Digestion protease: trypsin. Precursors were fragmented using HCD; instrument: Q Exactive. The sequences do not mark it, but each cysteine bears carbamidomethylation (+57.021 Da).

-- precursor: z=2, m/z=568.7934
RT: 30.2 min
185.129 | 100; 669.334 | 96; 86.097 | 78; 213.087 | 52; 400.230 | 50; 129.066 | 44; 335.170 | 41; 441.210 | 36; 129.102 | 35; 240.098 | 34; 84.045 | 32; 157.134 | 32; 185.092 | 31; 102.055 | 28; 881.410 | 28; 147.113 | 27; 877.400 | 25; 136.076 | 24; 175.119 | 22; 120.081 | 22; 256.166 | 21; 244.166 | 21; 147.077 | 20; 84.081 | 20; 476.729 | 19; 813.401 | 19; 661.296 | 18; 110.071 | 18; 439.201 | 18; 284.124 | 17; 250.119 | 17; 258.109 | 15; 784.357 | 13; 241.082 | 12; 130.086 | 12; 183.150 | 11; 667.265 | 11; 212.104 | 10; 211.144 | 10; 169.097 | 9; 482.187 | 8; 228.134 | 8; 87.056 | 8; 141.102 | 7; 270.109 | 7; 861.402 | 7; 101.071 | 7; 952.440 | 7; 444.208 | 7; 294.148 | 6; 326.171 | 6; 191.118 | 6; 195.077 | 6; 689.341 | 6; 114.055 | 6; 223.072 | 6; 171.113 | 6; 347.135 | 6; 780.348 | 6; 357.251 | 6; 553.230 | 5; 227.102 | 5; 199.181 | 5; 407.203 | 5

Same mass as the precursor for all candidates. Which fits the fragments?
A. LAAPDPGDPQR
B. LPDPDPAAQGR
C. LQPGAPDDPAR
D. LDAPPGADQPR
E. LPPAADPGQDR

Best fit: A

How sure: near certain
Matched peaks:
  175.119 y1
  400.230 y3
  669.334 y6
  335.170 y6²⁺
  784.357 y7
  881.410 y8
  441.210 y8²⁺
  952.440 y9
  476.729 y9²⁺
  185.129 b2
  256.166 b3
  157.134 a2
  141.102 AP-CO internal
  169.097 AP internal
  185.092 PD-CO internal
  213.087 PD internal
  270.109 DPG internal
  284.124 APD internal
  482.187 PDPGD internal
  84.045 imm. Q-NH3
  86.097 imm. L/I
  101.071 imm. Q